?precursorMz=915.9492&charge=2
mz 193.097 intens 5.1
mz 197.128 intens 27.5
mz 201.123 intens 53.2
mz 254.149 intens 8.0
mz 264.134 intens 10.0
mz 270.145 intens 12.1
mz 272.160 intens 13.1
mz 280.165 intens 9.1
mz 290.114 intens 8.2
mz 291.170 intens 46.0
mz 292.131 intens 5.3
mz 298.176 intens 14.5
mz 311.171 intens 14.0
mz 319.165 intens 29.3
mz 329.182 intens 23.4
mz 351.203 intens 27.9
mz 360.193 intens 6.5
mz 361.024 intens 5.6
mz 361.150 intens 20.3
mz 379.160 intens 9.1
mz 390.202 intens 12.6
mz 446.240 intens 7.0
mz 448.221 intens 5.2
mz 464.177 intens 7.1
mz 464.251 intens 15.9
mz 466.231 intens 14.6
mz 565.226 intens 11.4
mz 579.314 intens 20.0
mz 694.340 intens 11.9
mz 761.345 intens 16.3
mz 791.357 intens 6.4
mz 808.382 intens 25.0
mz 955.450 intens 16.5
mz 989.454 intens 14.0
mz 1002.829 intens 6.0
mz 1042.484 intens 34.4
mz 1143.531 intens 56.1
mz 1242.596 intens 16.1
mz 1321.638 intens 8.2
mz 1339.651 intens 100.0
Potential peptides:
  SIAGYPVTSFNDLDGFK | confident, 99%
Chemical formula: C84H123N19O27
Precursor mass error: +0.1 ppm
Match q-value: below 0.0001
From protein: Phosphoglucomutase/phosphomannomutase family protein (CT0279, Q8KFP3)
Protein's organism: Chlorobaculum tepidum
Neutral mass: 1829.884 Da
Residues the ladder does not order: S1-I2, G15-K17
Assignments:
mz 193.097 intens 5.1 [none]
mz 197.128 intens 27.5 [int(PV)]
mz 201.123 intens 53.2 [b2]
mz 254.149 intens 8.0 [b3-18]
mz 264.134 intens 10.0 [none]
mz 270.145 intens 12.1 [none]
mz 272.160 intens 13.1 [b3]
mz 280.165 intens 9.1 [int(PVT-18)]
mz 290.114 intens 8.2 [none]
mz 291.170 intens 46.0 [none]
mz 292.131 intens 5.3 [int(AGY)]
mz 298.176 intens 14.5 [int(PVT)]
mz 311.171 intens 14.0 [b4-18]
mz 319.165 intens 29.3 [none]
mz 329.182 intens 23.4 [b4]
mz 351.203 intens 27.9 [y3]
mz 360.193 intens 6.5 [int(YPV)]
mz 361.024 intens 5.6 [none]
mz 361.150 intens 20.3 [none]
mz 379.160 intens 9.1 [none]
mz 390.202 intens 12.6 [none]
mz 446.240 intens 7.0 [none]
mz 448.221 intens 5.2 [y4-18]
mz 464.177 intens 7.1 [int(SFND)]
mz 464.251 intens 15.9 [none]
mz 466.231 intens 14.6 [y4]
mz 565.226 intens 11.4 [none]
mz 579.314 intens 20.0 [y5]
mz 694.340 intens 11.9 [y6]
mz 761.345 intens 16.3 [none]
mz 791.357 intens 6.4 [y7-17]
mz 808.382 intens 25.0 [y7]
mz 955.450 intens 16.5 [y8]
mz 989.454 intens 14.0 [none]
mz 1002.829 intens 6.0 [none]
mz 1042.484 intens 34.4 [y9]
mz 1143.531 intens 56.1 [y10]
mz 1242.596 intens 16.1 [y11]
mz 1321.638 intens 8.2 [y12-18]
mz 1339.651 intens 100.0 [y12]

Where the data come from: Sample from Chlorobaculum tepidum TLS. Sample conditions: material: whole cell lysate; time: 40 hours post incubation. The proteins were cleaved with trypsin. Method used for fragmentation: HCD.